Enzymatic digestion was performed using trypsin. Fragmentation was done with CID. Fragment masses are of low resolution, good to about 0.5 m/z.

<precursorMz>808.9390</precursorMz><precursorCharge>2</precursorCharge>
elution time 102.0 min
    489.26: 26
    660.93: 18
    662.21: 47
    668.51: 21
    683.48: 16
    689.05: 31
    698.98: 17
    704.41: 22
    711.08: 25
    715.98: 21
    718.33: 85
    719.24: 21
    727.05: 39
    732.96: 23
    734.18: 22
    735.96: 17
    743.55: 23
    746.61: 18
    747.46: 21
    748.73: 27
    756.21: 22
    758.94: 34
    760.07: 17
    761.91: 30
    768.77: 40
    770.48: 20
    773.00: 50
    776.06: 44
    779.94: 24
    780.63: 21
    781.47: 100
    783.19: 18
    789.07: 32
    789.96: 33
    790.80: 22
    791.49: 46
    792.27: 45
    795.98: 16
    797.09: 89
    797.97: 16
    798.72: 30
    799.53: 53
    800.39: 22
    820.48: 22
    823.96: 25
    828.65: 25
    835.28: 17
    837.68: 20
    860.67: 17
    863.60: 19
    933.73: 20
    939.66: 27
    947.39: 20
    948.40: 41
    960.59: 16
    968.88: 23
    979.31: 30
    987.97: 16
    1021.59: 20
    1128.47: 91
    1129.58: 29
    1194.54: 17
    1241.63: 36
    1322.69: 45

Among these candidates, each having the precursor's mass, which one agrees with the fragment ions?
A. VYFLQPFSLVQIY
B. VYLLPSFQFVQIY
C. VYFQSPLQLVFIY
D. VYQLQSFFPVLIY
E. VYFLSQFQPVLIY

B (VYLLPSFQFVQIY).

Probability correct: 99%
Assignments:
489.26 b4
797.09 y6
797.97 y6 isotope
799.53 p-H2O 2+
820.48 b7
948.40 b8
1128.47 y9
1129.58 y9 isotope
1194.54 b10
1241.63 y10
1322.69 b11